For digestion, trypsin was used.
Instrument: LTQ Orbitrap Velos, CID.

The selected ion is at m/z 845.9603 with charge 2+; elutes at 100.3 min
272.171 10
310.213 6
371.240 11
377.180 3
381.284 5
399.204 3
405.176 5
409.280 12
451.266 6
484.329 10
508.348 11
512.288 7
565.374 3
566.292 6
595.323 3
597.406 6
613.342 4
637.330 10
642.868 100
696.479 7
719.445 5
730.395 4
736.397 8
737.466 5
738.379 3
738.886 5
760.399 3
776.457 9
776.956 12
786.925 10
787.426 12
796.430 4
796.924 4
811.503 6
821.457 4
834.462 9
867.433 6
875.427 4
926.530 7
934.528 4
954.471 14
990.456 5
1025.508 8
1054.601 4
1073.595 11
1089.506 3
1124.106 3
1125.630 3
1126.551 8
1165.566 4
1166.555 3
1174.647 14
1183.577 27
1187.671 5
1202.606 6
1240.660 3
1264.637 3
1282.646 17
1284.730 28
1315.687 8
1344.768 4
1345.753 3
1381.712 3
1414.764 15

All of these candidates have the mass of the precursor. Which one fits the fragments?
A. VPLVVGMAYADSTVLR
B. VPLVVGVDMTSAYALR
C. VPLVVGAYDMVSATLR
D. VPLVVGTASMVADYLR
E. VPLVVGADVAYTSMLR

Option D.

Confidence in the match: 99%
Ion assignments: 310.213 is b_3 | 381.284 is a_4 | 409.280 is b_4 | 451.266 is y_3 | 508.348 is b_5 | 565.374 is b_6 | 566.292 is y_4 | 637.330 is y_5 | 719.445 is b_8-18 | 736.397 is y_6 | 787.426 is y_15-18^2+ | 796.430 is y_15^2+ | 867.433 is y_7 | 954.471 is y_8 | 1025.508 is y_9 | 1054.601 is b_11 | 1125.630 is b_12 | 1126.551 is y_10 | 1165.566 is y_11-18 | 1166.555 is y_11-17 | 1183.577 is y_11 | 1240.660 is b_13 | 1264.637 is y_12-18 | 1282.646 is y_12 | 1381.712 is y_13